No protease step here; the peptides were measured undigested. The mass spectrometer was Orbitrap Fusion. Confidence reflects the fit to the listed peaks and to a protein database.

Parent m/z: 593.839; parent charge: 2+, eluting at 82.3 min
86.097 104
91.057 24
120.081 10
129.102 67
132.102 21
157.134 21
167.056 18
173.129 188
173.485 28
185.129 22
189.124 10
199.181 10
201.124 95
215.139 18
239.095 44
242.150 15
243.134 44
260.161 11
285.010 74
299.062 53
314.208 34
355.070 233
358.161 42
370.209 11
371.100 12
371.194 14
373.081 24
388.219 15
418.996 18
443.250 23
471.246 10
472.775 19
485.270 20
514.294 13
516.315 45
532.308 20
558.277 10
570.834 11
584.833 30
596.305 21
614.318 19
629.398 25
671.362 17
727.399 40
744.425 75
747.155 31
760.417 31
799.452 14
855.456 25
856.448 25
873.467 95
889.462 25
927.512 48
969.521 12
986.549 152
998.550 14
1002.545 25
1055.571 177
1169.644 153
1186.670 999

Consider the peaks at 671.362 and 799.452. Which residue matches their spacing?
With a residue mass of 128.095, lysine (K) matches the gap of 128.090.

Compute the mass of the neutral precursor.
The expression (m/z − 1.00728) × 2 evaluates to 1185.663 Da.

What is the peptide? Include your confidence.
SLLEDLKQQI - firm

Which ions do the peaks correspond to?
* 86.097 = imm(L/I)
* 132.102 = y1
* 173.129 = a2
* 201.124 = b2
* 242.150 = y2-H2O
* 243.134 = y2-NH3
* 260.161 = y2
* 314.208 = b3
* 358.161 = LED internal
* 370.209 = y3-H2O
* 371.194 = y3-NH3
* 388.219 = y3
* 443.250 = b4
* 471.246 = LLED internal
* 485.270 = y8-NH3 2+
* 516.315 = y4
* 558.277 = b5
* 584.833 = parent-H2O 2+
* 629.398 = y5
* 671.362 = b6
* 727.399 = y6-NH3
* 744.425 = y6
* 799.452 = b7
* 855.456 = y7-H2O
* 856.448 = y7-NH3
* 873.467 = y7
* 927.512 = b8
* 969.521 = y8-NH3
* 986.549 = y8
* 1055.571 = b9
* 1186.670 = parent

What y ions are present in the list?
y1, y2, y3, y4, y5, y6, y7 and y8.

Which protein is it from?
Zinc finger homeobox protein 4 (ZFHX4, Q86UP3), residues 1728 to 1737.

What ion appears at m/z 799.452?
The peak at m/z 799.452 comes from b7, that is, the first 7 residues (SLLEDLK), charge 1+.